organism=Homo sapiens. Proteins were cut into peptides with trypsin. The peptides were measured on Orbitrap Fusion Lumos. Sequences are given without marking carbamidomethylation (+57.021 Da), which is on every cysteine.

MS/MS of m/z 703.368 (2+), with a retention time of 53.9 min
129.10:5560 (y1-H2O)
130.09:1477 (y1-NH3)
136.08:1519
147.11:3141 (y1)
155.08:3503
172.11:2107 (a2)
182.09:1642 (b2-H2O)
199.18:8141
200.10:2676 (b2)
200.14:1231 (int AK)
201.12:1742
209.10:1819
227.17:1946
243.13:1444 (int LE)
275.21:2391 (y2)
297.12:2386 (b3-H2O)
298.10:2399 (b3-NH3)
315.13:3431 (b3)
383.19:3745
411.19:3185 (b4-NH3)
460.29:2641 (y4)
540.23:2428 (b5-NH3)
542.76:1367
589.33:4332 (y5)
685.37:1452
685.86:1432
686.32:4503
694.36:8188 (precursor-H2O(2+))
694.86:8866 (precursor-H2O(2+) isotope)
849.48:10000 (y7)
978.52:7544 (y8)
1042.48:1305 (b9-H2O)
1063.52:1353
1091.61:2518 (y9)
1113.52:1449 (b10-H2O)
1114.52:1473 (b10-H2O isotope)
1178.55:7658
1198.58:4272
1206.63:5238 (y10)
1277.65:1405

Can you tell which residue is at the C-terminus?
Lysine (K)

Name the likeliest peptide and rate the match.
QADLEFLENAKK - 99%

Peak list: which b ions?
b2 and b3.